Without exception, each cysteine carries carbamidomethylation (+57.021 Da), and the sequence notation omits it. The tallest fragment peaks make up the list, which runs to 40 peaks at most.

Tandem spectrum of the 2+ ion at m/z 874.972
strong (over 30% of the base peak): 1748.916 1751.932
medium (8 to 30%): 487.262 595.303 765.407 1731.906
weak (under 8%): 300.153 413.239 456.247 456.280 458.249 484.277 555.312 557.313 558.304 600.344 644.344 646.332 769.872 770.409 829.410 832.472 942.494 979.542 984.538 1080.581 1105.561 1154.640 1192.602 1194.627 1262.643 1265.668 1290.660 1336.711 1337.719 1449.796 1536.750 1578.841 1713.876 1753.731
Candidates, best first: {"AVELAANTK[+86.0368]GICFIR": 0.90}
Calculated mass: 1747.9291 Da
Intensity explained: 27%
Source protein: Transketolase (Tkt, P40142)
Species: Mus musculus
Residues the ladder does not order: A1-V2, G10-I11, C12-R15
Fragment assignments: y_4 = 595.30; y_6 = 765.41; y_7 = 979.54; y_8 = 1080.58; y_9 = 1194.63; y_10 = 1265.67; y_11 = 1336.71; y_12 = 1449.80; y_13 = 1578.84; b_3 = 300.15; b_4 = 413.24; b_5 = 484.28; b_6 = 555.31; b_8 = 770.41; b_9 = 984.54; b_11 = 1154.64; a_5 = 456.28; y_11 M+1 = 1337.72

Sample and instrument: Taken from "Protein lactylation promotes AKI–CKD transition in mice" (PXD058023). Source organism: Mus musculus. The study asks whether protein lactylation drives the transition from acute kidney injury to chronic kidney disease in mice. Severe and moderate ischemic AKI models (35 or 25 min bilateral renal ischemia) were compared, and the lactylome of kidney tissue was profiled over time after injury. The sample: material: kidney. The digesting enzyme was trypsin. Mass spectrometer used: timsTOF Pro. Processing: isotope clusters collapsed and converted to charge 1; other peaks left as measured.